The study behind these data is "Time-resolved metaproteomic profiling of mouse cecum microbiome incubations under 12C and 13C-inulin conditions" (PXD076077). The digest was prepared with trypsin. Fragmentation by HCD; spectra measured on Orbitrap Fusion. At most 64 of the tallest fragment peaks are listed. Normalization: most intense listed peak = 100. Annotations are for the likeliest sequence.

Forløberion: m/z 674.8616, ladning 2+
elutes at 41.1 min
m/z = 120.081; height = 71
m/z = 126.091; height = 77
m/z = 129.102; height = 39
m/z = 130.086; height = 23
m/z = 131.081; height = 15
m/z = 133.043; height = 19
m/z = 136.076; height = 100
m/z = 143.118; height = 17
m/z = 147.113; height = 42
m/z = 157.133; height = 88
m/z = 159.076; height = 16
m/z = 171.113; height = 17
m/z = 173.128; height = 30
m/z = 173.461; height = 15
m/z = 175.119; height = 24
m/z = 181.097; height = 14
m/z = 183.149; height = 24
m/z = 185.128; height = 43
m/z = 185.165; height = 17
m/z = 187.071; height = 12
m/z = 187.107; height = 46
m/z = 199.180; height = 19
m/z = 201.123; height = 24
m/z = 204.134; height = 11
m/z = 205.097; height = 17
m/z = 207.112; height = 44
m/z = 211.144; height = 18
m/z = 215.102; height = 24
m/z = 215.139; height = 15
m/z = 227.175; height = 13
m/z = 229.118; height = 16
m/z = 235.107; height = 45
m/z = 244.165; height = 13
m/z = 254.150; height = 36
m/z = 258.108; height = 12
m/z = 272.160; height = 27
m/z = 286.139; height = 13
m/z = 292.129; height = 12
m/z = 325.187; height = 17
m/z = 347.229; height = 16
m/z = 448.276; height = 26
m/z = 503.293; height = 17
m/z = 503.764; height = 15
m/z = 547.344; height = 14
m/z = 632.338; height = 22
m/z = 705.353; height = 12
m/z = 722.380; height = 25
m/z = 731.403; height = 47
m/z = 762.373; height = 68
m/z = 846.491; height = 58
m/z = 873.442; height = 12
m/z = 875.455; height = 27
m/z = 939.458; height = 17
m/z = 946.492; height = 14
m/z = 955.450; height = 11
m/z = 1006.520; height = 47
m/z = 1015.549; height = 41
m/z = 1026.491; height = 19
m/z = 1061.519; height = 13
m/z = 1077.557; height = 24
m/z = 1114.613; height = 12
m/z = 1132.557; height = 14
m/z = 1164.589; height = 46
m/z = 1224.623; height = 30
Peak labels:
129.102 y1-H2O
130.086 y1-NH3
133.043 imm. C(cam)
147.113 y1
157.133 a2
185.128 b2
244.165 a3
254.150 b3-H2O
272.160 b3
325.187 b4-H2O
347.229 y3
448.276 y4
503.764 y9(2+)
547.344 y5
846.491 y8
1006.520 y9
1077.557 y10
1164.589 y11
Match: ALSAC[+57.0215]GIEVTSIK [near certain]
PTMs: carbamidomethylation on C5; Error: +1.4 ppm; Intensity explained: 34%; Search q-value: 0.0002; Stretches of unproven order: A1-L2, G6-E8, S11-I12